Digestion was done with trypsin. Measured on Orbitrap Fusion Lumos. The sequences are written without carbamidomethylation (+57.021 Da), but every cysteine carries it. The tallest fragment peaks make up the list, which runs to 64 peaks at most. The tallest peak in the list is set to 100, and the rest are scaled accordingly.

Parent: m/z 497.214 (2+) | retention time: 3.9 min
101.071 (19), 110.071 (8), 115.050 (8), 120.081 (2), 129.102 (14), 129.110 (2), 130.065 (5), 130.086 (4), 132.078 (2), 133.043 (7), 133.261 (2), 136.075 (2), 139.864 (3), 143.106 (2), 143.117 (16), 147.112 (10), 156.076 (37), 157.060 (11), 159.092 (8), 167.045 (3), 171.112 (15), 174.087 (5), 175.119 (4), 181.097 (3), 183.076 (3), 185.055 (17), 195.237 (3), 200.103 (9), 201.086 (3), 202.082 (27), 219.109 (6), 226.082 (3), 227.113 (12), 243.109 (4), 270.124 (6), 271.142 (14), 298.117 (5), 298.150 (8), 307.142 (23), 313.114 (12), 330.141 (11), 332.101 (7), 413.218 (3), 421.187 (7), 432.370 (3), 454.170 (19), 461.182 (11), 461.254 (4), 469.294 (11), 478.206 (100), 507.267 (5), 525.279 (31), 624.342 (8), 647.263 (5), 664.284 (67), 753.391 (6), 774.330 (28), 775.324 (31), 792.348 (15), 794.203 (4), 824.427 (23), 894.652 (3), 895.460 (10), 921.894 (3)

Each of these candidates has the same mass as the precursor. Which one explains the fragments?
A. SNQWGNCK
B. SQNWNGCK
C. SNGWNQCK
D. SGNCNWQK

Option A.

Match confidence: 99%
Ion assignments:
y1 147.112
y2 307.142
y3 421.187
y4 478.206
y5 664.284
y6 792.348
b2 202.082
b3 330.141
y1-H2O 129.102
y1-NH3 130.086
y4-NH3 461.182
y5-NH3 647.263
y6-NH3 775.324
b2-NH3 185.055
b3-NH3 313.114
a2 174.087
NQ internal 243.109
GNC internal 332.101
immonium Q 101.071
immonium C(cam) 133.043
immonium W 159.092